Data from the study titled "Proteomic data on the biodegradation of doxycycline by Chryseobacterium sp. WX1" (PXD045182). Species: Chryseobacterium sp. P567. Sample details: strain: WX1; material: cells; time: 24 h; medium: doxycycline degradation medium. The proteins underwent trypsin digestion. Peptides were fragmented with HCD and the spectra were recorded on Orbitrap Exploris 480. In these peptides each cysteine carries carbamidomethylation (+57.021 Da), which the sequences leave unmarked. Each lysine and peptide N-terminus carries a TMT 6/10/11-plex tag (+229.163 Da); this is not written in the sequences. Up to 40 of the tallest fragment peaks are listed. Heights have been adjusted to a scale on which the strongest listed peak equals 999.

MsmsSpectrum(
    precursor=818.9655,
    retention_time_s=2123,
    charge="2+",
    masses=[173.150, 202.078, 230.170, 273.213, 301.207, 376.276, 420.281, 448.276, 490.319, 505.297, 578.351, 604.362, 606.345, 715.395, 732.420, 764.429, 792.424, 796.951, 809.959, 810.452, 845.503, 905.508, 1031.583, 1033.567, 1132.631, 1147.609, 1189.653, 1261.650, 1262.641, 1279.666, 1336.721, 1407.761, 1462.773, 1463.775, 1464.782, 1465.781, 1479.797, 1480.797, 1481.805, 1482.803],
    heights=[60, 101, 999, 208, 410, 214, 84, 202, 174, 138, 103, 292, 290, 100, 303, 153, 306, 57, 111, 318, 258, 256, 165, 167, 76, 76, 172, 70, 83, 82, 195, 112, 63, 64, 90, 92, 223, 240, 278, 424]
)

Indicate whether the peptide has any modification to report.
No modification to report.

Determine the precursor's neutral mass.
1635.916 Da = 2 × (m/z − 1.00728).

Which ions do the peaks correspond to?
whole tag 230.170
a(1) 273.213
b(1) 301.207
y(1) 376.276
a(2) 420.281
b(2) 448.276
y(2) 490.319
b(3) 505.297
a(4) 578.351
y(3) 604.362
b(4) 606.345
y(4)-NH3 715.395
y(4) 732.420
a(5) 764.429
b(5) 792.424
precursor-H2O²⁺ 809.959
precursor-NH3²⁺ 810.452
y(5) 845.503
b(6) 905.508
y(6) 1031.583
b(7) 1033.567
y(7) 1132.631
b(8) 1147.609
y(8) 1189.653
b(9) 1261.650
y(9) 1336.721

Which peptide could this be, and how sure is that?
AFGTWLQNNK (very strong)

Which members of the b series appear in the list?
b1, b2, b3, b4, b5, b6, b7, b8 and b9.